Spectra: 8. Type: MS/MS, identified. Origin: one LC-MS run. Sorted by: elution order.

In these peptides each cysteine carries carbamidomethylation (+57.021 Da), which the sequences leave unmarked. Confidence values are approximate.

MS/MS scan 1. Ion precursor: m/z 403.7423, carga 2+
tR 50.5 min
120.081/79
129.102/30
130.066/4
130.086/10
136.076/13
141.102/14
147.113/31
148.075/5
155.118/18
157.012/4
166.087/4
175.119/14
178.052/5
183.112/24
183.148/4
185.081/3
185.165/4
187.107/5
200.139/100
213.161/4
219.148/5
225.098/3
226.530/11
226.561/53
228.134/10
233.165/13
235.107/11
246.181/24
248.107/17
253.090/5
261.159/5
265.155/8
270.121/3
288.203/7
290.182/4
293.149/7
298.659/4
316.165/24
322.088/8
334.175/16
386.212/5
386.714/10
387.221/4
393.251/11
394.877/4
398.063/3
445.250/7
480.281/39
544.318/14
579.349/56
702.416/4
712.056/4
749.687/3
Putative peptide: NIVSFVK
Confidence in the match: fairly confident, 95%
Other candidates: nothing close
Calculated mass: 805.4698 Da
Matched intensity: 59%
Protein: Polymerase/histidinol phosphatase N-terminal domain-containing protein (Ferpe_0423, H9UAM0)
Peak annotations:
120.081/79 <Imm-F>
129.102/30 <y1-H2O+>
130.066/4 <n/a>
130.086/10 <y1-NH3+>
136.076/13 <n/a>
141.102/14 <n/a>
147.113/31 <y1+>
148.075/5 <n/a>
155.118/18 <n/a>
157.012/4 <n/a>
166.087/4 <n/a>
175.119/14 <n/a>
178.052/5 <n/a>
183.112/24 <n/a>
183.148/4 <n/a>
185.081/3 <n/a>
185.165/4 <internal IV-CO>
187.107/5 <internal VS>
200.139/100 <a2+>
213.161/4 <internal IV>
219.148/5 <n/a>
225.098/3 <n/a>
226.530/11 <n/a>
226.561/53 <n/a>
228.134/10 <b2+>
233.165/13 <n/a>
235.107/11 <internal SF>
246.181/24 <y2+>
248.107/17 <n/a>
253.090/5 <n/a>
261.159/5 <n/a>
265.155/8 <n/a>
270.121/3 <n/a>
288.203/7 <n/a>
290.182/4 <y5++>
293.149/7 <n/a>
298.659/4 <n/a>
316.165/24 <internal VSF-H2O>
322.088/8 <n/a>
334.175/16 <internal VSF>
386.212/5 <n/a>
386.714/10 <n/a>
387.221/4 <n/a>
393.251/11 <y3+>
394.877/4 <n/a>
398.063/3 <n/a>
445.250/7 <n/a>
480.281/39 <y4+>
544.318/14 <n/a>
579.349/56 <y5+>
702.416/4 <n/a>
712.056/4 <n/a>
749.687/3 <n/a>

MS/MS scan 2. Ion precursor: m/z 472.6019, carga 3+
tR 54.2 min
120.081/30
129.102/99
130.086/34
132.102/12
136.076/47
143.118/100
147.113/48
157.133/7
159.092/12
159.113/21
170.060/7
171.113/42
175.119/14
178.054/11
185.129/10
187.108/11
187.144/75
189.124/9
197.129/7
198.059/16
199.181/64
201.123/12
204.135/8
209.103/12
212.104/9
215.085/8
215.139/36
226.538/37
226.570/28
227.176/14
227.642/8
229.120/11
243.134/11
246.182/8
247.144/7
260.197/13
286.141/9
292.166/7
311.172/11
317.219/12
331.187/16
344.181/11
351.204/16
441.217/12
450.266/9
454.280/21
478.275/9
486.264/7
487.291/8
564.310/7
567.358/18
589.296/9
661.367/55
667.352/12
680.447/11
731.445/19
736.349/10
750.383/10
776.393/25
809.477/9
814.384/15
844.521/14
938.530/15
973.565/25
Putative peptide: KYSVEEIIHAVK
Confidence in the match: confident, 99%
Other candidates: nothing close
Calculated mass: 1414.7820 Da
Matched intensity: 30%
Protein: Probable dual-specificity RNA methyltransferase RlmN (rlmN, H9UEP5)
Peak annotations:
120.081/30 <n/a>
129.102/99 <y1-H2O+>
130.086/34 <y1-NH3+>
132.102/12 <n/a>
136.076/47 <Imm-Y>
143.118/100 <n/a>
147.113/48 <y1+>
157.133/7 <n/a>
159.092/12 <n/a>
159.113/21 <y3++>
170.060/7 <n/a>
171.113/42 <n/a>
175.119/14 <n/a>
178.054/11 <n/a>
185.129/10 <n/a>
187.108/11 <n/a>
187.144/75 <n/a>
189.124/9 <n/a>
197.129/7 <n/a>
198.059/16 <n/a>
199.181/64 <n/a>
201.123/12 <n/a>
204.135/8 <n/a>
209.103/12 <n/a>
212.104/9 <n/a>
215.085/8 <n/a>
215.139/36 <n/a>
226.538/37 <n/a>
226.570/28 <n/a>
227.176/14 <n/a>
227.642/8 <y4++>
229.120/11 <n/a>
243.134/11 <n/a>
246.182/8 <y2+>
247.144/7 <n/a>
260.197/13 <n/a>
286.141/9 <n/a>
292.166/7 <b2+>
311.172/11 <n/a>
317.219/12 <y3+>
331.187/16 <n/a>
344.181/11 <n/a>
351.204/16 <a3+>
441.217/12 <n/a>
450.266/9 <n/a>
454.280/21 <y4+>
478.275/9 <n/a>
486.264/7 <n/a>
487.291/8 <n/a>
564.310/7 <n/a>
567.358/18 <y5+>
589.296/9 <b5-H2O+>
661.367/55 <n/a>
667.352/12 <n/a>
680.447/11 <y6+>
731.445/19 <n/a>
736.349/10 <b6+>
750.383/10 <n/a>
776.393/25 <n/a>
809.477/9 <y7+>
814.384/15 <n/a>
844.521/14 <n/a>
938.530/15 <y8+>
973.565/25 <n/a>

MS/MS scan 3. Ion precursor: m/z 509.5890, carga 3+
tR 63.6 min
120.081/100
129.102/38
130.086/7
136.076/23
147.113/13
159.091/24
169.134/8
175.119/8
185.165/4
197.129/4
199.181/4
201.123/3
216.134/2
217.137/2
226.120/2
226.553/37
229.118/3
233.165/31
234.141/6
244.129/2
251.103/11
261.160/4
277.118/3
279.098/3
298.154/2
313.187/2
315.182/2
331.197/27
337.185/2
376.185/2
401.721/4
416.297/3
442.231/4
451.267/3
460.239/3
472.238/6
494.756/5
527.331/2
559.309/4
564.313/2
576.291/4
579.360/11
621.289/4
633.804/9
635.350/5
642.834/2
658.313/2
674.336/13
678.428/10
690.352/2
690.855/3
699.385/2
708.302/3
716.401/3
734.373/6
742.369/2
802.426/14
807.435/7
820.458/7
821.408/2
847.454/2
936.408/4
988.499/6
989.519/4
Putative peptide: FIDYWKDVEPSK
Confidence in the match: confident, 99%
Other candidates: nothing close
Calculated mass: 1525.7453 Da
Matched intensity: 70%
Protein: Vitamin B12-dependent ribonucleotide reductase (Ferpe_0850, H9UBS3)
Peak annotations:
120.081/100 <Imm-F>
129.102/38 <y1-H2O+>
130.086/7 <y1-NH3+>
136.076/23 <Imm-Y>
147.113/13 <y1+>
159.091/24 <Imm-W>
169.134/8 <n/a>
175.119/8 <n/a>
185.165/4 <n/a>
197.129/4 <n/a>
199.181/4 <n/a>
201.123/3 <internal ID-CO>
216.134/2 <y2-H2O+>
217.137/2 <n/a>
226.120/2 <n/a>
226.553/37 <n/a>
229.118/3 <internal ID>
233.165/31 <a2+>
234.141/6 <y2+>
244.129/2 <internal KD>
251.103/11 <internal DY-CO>
261.160/4 <b2+>
277.118/3 <n/a>
279.098/3 <internal DY>
298.154/2 <n/a>
313.187/2 <y3-H2O+>
315.182/2 <internal WK>
331.197/27 <y3+>
337.185/2 <n/a>
376.185/2 <b3+>
401.721/4 <y7++>
416.297/3 <n/a>
442.231/4 <y4-H2O+>
451.267/3 <n/a>
460.239/3 <y4+>
472.238/6 <internal KDVE>
494.756/5 <y8++>
527.331/2 <n/a>
559.309/4 <y5+>
564.313/2 <n/a>
576.291/4 <y9++>
579.360/11 <n/a>
621.289/4 <n/a>
633.804/9 <y10++>
635.350/5 <n/a>
642.834/2 <n/a>
658.313/2 <n/a>
674.336/13 <y6+>
678.428/10 <n/a>
690.352/2 <y11++>
690.855/3 <y11++ iso1>
699.385/2 <n/a>
708.302/3 <n/a>
716.401/3 <n/a>
734.373/6 <n/a>
742.369/2 <n/a>
802.426/14 <y7+>
807.435/7 <n/a>
820.458/7 <n/a>
821.408/2 <n/a>
847.454/2 <n/a>
936.408/4 <n/a>
988.499/6 <y8+>
989.519/4 <n/a>
Looks chimeric with: TDKFEILVYIRK [z=3] - 416.297 = y3+, 579.360 = y4+, 621.289 = b5+, 678.428 = y5+, 734.373 = b6+, 847.454 = b7+

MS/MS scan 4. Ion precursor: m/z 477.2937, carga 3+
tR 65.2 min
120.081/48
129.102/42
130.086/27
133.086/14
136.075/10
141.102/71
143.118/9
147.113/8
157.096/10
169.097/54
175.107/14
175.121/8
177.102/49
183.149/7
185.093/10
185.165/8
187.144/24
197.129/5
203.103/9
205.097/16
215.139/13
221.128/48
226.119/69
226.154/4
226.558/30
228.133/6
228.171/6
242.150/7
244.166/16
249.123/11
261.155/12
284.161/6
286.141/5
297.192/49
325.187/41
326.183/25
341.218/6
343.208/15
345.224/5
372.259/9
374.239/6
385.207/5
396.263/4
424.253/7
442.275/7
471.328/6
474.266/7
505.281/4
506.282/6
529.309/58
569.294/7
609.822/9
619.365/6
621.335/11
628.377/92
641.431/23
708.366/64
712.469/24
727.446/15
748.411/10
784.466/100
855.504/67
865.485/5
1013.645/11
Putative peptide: TTTLSTIAGLVKPK
Confidence in the match: fairly confident, 90%
Other candidates: nothing close
Calculated mass: 1428.8552 Da
Matched intensity: 15%
Protein: Amino acid/amide ABC transporter ATP-binding protein 2, HAAT family (Ferpe_1493, H9UDG9)
Peak annotations:
120.081/48 <n/a>
129.102/42 <y1-H2O+>
130.086/27 <y1-NH3+>
133.086/14 <n/a>
136.075/10 <n/a>
141.102/71 <n/a>
143.118/9 <n/a>
147.113/8 <y1+>
157.096/10 <n/a>
169.097/54 <n/a>
175.107/14 <a2+>
175.121/8 <n/a>
177.102/49 <n/a>
183.149/7 <n/a>
185.093/10 <b2-H2O+>
185.165/8 <n/a>
187.144/24 <n/a>
197.129/5 <n/a>
203.103/9 <b2+>
205.097/16 <n/a>
215.139/13 <n/a>
221.128/48 <n/a>
226.119/69 <n/a>
226.154/4 <y2-H2O+>
226.558/30 <n/a>
228.133/6 <n/a>
228.171/6 <n/a>
242.150/7 <n/a>
244.166/16 <y2+>
249.123/11 <n/a>
261.155/12 <n/a>
284.161/6 <n/a>
286.141/5 <b3-H2O+>
297.192/49 <n/a>
325.187/41 <n/a>
326.183/25 <n/a>
341.218/6 <n/a>
343.208/15 <n/a>
345.224/5 <n/a>
372.259/9 <y3+>
374.239/6 <n/a>
385.207/5 <n/a>
396.263/4 <n/a>
424.253/7 <n/a>
442.275/7 <n/a>
471.328/6 <y4+>
474.266/7 <n/a>
505.281/4 <n/a>
506.282/6 <n/a>
529.309/58 <n/a>
569.294/7 <n/a>
609.822/9 <n/a>
619.365/6 <n/a>
621.335/11 <n/a>
628.377/92 <n/a>
641.431/23 <y6+>
708.366/64 <n/a>
712.469/24 <y7+>
727.446/15 <n/a>
748.411/10 <n/a>
784.466/100 <n/a>
855.504/67 <n/a>
865.485/5 <n/a>
1013.645/11 <y10+>

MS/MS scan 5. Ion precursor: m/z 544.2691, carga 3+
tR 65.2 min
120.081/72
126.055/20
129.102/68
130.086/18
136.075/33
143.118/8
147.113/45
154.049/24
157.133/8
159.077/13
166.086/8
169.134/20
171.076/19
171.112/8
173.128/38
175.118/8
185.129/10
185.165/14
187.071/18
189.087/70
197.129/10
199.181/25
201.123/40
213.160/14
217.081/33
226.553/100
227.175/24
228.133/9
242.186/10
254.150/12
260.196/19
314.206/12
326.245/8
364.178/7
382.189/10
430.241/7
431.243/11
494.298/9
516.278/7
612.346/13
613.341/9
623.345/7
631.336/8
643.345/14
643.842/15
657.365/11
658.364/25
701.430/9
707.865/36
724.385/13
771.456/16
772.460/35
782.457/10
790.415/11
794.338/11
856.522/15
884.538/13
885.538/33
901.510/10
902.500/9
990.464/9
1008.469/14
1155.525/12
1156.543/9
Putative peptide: SEEYREITESFLK
Confidence in the match: confident, 99%
Other candidates: nothing close
Calculated mass: 1629.7886 Da
Matched intensity: 40%
Protein: FCP1 homology domain-containing protein (Ferpe_1862, H9UEG9)
Peak annotations:
120.081/72 <Imm-F>
126.055/20 <n/a>
129.102/68 <y1-H2O+>
130.086/18 <y1-NH3+>
136.075/33 <Imm-Y>
143.118/8 <n/a>
147.113/45 <y1+>
154.049/24 <n/a>
157.133/8 <n/a>
159.077/13 <n/a>
166.086/8 <n/a>
169.134/20 <n/a>
171.076/19 <n/a>
171.112/8 <n/a>
173.128/38 <n/a>
175.118/8 <n/a>
185.129/10 <n/a>
185.165/14 <n/a>
187.071/18 <n/a>
189.087/70 <a2+>
197.129/10 <n/a>
199.181/25 <n/a>
201.123/40 <n/a>
213.160/14 <n/a>
217.081/33 <b2+>
226.553/100 <n/a>
227.175/24 <n/a>
228.133/9 <n/a>
242.186/10 <y2-H2O+>
254.150/12 <n/a>
260.196/19 <y2+>
314.206/12 <n/a>
326.245/8 <n/a>
364.178/7 <n/a>
382.189/10 <n/a>
430.241/7 <n/a>
431.243/11 <n/a>
494.298/9 <y4+>
516.278/7 <n/a>
612.346/13 <n/a>
613.341/9 <n/a>
623.345/7 <y5+>
631.336/8 <n/a>
643.345/14 <y10++>
643.842/15 <y10++ iso1>
657.365/11 <n/a>
658.364/25 <n/a>
701.430/9 <n/a>
707.865/36 <y11++>
724.385/13 <y6+>
771.456/16 <n/a>
772.460/35 <n/a>
782.457/10 <n/a>
790.415/11 <n/a>
794.338/11 <b6+>
856.522/15 <n/a>
884.538/13 <n/a>
885.538/33 <n/a>
901.510/10 <n/a>
902.500/9 <n/a>
990.464/9 <b8-H2O+>
1008.469/14 <b8+>
1155.525/12 <n/a>
1156.543/9 <n/a>

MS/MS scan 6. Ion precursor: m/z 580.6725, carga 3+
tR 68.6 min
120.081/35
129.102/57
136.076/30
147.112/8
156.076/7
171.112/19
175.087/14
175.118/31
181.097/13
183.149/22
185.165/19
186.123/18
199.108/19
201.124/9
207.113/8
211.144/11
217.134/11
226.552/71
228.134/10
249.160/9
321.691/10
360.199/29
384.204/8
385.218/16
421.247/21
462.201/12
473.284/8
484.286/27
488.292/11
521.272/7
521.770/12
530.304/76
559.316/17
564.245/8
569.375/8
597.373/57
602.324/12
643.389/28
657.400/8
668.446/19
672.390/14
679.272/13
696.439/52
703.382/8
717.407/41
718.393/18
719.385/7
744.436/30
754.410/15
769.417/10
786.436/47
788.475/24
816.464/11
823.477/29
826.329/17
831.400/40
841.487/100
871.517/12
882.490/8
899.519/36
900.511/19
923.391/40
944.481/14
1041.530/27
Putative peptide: KITESINIPTIGIGAGR
Confidence in the match: confident, 99%
Other candidates: nothing close
Calculated mass: 1738.9941 Da
Matched intensity: 33%
Protein: 3-methyl-2-oxobutanoate hydroxymethyltransferase (panB, H9UEL1)
Peak annotations:
120.081/35 <n/a>
129.102/57 <n/a>
136.076/30 <n/a>
147.112/8 <n/a>
156.076/7 <n/a>
171.112/19 <n/a>
175.087/14 <n/a>
175.118/31 <y1+>
181.097/13 <n/a>
183.149/22 <n/a>
185.165/19 <n/a>
186.123/18 <n/a>
199.108/19 <n/a>
201.124/9 <n/a>
207.113/8 <n/a>
211.144/11 <n/a>
217.134/11 <n/a>
226.552/71 <n/a>
228.134/10 <internal GIG>
249.160/9 <n/a>
321.691/10 <n/a>
360.199/29 <y4+>
384.204/8 <n/a>
385.218/16 <n/a>
421.247/21 <y9++>
462.201/12 <n/a>
473.284/8 <y5+>
484.286/27 <n/a>
488.292/11 <n/a>
521.272/7 <n/a>
521.770/12 <n/a>
530.304/76 <y6+>
559.316/17 <n/a>
564.245/8 <n/a>
569.375/8 <n/a>
597.373/57 <n/a>
602.324/12 <n/a>
643.389/28 <y7+>
657.400/8 <n/a>
668.446/19 <n/a>
672.390/14 <b6+>
679.272/13 <n/a>
696.439/52 <n/a>
703.382/8 <n/a>
717.407/41 <n/a>
718.393/18 <n/a>
719.385/7 <n/a>
744.436/30 <y8+>
754.410/15 <n/a>
769.417/10 <b7-NH3+>
786.436/47 <b7+>
788.475/24 <n/a>
816.464/11 <n/a>
823.477/29 <y9-H2O+>
826.329/17 <n/a>
831.400/40 <n/a>
841.487/100 <y9+>
871.517/12 <n/a>
882.490/8 <b8-NH3+>
899.519/36 <b8+>
900.511/19 <n/a>
923.391/40 <n/a>
944.481/14 <n/a>
1041.530/27 <n/a>

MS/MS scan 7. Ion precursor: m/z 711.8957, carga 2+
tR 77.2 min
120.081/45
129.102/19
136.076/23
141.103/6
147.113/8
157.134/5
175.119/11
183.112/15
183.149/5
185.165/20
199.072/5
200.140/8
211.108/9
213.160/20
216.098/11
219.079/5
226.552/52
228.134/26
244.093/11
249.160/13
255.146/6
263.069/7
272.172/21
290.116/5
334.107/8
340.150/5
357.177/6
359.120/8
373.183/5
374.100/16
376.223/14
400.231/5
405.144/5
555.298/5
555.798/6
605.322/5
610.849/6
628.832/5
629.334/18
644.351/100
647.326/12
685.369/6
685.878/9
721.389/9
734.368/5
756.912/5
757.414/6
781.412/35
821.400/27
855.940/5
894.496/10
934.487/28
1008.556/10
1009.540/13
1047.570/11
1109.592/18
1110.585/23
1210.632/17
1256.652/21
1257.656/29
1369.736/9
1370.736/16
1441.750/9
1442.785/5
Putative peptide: VIYIISEVTETR
Confidence in the match: confident, 99%
Other candidates: nothing close
Calculated mass: 1421.7766 Da
Matched intensity: 20%
Protein: Response regulator containing a CheY-like receiver domain and an HD-GYP domain (Ferpe_1933, H9UEN9)
Peak annotations:
120.081/45 <n/a>
129.102/19 <n/a>
136.076/23 <Imm-Y>
141.103/6 <n/a>
147.113/8 <n/a>
157.134/5 <n/a>
175.119/11 <y1+>
183.112/15 <n/a>
183.149/5 <n/a>
185.165/20 <a2+>
199.072/5 <n/a>
200.140/8 <n/a>
211.108/9 <n/a>
213.160/20 <b2+>
216.098/11 <n/a>
219.079/5 <n/a>
226.552/52 <n/a>
228.134/26 <n/a>
244.093/11 <n/a>
249.160/13 <n/a>
255.146/6 <n/a>
263.069/7 <n/a>
272.172/21 <n/a>
290.116/5 <n/a>
334.107/8 <n/a>
340.150/5 <n/a>
357.177/6 <n/a>
359.120/8 <n/a>
373.183/5 <n/a>
374.100/16 <n/a>
376.223/14 <b3+>
400.231/5 <n/a>
405.144/5 <n/a>
555.298/5 <n/a>
555.798/6 <n/a>
605.322/5 <y5+>
610.849/6 <n/a>
628.832/5 <n/a>
629.334/18 <n/a>
644.351/100 <n/a>
647.326/12 <n/a>
685.369/6 <n/a>
685.878/9 <n/a>
721.389/9 <n/a>
734.368/5 <y6+>
756.912/5 <n/a>
757.414/6 <n/a>
781.412/35 <n/a>
821.400/27 <y7+>
855.940/5 <n/a>
894.496/10 <n/a>
934.487/28 <y8+>
1008.556/10 <n/a>
1009.540/13 <n/a>
1047.570/11 <y9+>
1109.592/18 <n/a>
1110.585/23 <n/a>
1210.632/17 <y10+>
1256.652/21 <n/a>
1257.656/29 <n/a>
1369.736/9 <n/a>
1370.736/16 <n/a>
1441.750/9 <n/a>
1442.785/5 <n/a>
Looks chimeric with: INEDM(ox)AALFTNLHPFQPR [z=3] - 228.134 = b2+, 272.172 = y2+, 357.177 = b3+, 400.231 = y3+, 644.351 = y5+, 781.412 = y6+, 894.496 = y7+, 1109.592 = y9+, 1256.652 = y10+, 1369.736 = y11+

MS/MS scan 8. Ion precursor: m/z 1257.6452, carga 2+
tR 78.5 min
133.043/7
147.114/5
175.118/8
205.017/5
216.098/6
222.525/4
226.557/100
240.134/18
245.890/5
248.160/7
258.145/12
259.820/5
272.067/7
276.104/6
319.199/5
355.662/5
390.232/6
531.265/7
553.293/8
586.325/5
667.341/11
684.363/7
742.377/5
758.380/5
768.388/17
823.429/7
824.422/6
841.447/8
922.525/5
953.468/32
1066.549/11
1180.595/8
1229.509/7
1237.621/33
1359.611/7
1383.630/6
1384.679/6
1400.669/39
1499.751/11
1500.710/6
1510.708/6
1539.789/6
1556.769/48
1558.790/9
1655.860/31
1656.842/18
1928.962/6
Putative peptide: GSIINTSSVVGVYGNIGQTNYAATK
Confidence in the match: confident, 99%
Other candidates: nothing close
Calculated mass: 2513.2762 Da
Matched intensity: 57%
Protein: Ketoreductase domain-containing protein (Ferpe_0221, H9UA29)
Peak annotations:
133.043/7 <n/a>
147.114/5 <y1+>
175.118/8 <n/a>
205.017/5 <n/a>
216.098/6 <internal NT>
222.525/4 <n/a>
226.557/100 <n/a>
240.134/18 <b3-H2O+>
245.890/5 <n/a>
248.160/7 <y2+>
258.145/12 <b3+>
259.820/5 <n/a>
272.067/7 <n/a>
276.104/6 <n/a>
319.199/5 <y3+>
355.662/5 <n/a>
390.232/6 <y4+>
531.265/7 <n/a>
553.293/8 <y5+>
586.325/5 <b6+>
667.341/11 <y6+>
684.363/7 <n/a>
742.377/5 <b8-H2O+>
758.380/5 <n/a>
768.388/17 <y7+>
823.429/7 <n/a>
824.422/6 <n/a>
841.447/8 <b9-H2O+>
922.525/5 <n/a>
953.468/32 <y9+>
1066.549/11 <y10+>
1180.595/8 <y11+>
1229.509/7 <n/a>
1237.621/33 <y12+>
1359.611/7 <n/a>
1383.630/6 <y13-NH3+>
1384.679/6 <n/a>
1400.669/39 <y13+>
1499.751/11 <y14+>
1500.710/6 <n/a>
1510.708/6 <n/a>
1539.789/6 <n/a>
1556.769/48 <y15+>
1558.790/9 <n/a>
1655.860/31 <y16+>
1656.842/18 <n/a>
1928.962/6 <y19+>

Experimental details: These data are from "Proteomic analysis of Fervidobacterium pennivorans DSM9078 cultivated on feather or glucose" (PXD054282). The biological source of the sample is Fervidobacterium pennivorans DSM 9078. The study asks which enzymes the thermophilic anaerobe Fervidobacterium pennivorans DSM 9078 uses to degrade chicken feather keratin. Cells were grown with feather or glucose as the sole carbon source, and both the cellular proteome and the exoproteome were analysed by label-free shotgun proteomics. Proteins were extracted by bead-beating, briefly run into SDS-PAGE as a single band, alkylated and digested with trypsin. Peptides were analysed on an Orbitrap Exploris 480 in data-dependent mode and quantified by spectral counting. Recorded for this sample: strain: DSM 9078; genome: CP003260. Protease: trypsin. Instrument for these spectra: Orbitrap Exploris 480.